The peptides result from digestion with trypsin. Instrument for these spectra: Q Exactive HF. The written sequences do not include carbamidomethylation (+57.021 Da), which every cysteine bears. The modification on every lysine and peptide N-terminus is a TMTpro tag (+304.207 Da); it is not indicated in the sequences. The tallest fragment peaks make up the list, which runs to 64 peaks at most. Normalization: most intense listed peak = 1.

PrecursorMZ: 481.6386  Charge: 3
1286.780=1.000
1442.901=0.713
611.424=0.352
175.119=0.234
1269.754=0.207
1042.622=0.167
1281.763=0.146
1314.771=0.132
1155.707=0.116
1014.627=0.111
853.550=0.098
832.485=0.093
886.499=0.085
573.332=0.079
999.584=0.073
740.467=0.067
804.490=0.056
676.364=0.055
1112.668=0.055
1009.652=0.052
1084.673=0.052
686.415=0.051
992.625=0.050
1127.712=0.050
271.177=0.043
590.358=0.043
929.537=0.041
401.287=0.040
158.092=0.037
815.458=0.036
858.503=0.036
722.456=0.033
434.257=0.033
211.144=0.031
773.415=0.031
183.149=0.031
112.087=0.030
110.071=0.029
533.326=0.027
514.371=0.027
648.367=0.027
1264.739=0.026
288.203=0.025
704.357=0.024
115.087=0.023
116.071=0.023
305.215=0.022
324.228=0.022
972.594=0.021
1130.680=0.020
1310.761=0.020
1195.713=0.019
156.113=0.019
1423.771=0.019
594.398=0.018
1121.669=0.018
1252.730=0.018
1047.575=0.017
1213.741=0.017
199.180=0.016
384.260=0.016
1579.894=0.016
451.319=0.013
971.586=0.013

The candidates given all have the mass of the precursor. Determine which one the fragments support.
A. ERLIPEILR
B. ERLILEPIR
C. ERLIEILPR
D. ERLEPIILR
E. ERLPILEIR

The answer is D, ERLEPIILR. How many b and y ions match? 10 for A, 8 for B, 6 for C, 14 for D and 8 for E.

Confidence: 99%
Explained peaks: 175.12 y1; 288.20 y2; 401.29 y3; 514.37 y4; 611.42 y5; 740.47 y6; 853.55 y7; 1009.65 y8; 434.26 b1; 590.36 b2; 832.49 b4; 929.54 b5; 1042.62 b6; 1155.71 b7; 158.09 y1-17; 271.18 y2-17; 384.26 y3-17; 594.40 y5-17; 722.46 y6-18; 992.63 y8-17; 573.33 b2-17; 686.42 b3-17; 815.46 b4-17; 804.49 a4; 1014.63 a6; 1127.71 a7; 1442.90 p; 324.23 int. PII; 112.09 R-17 immonium; 305.22 tag ion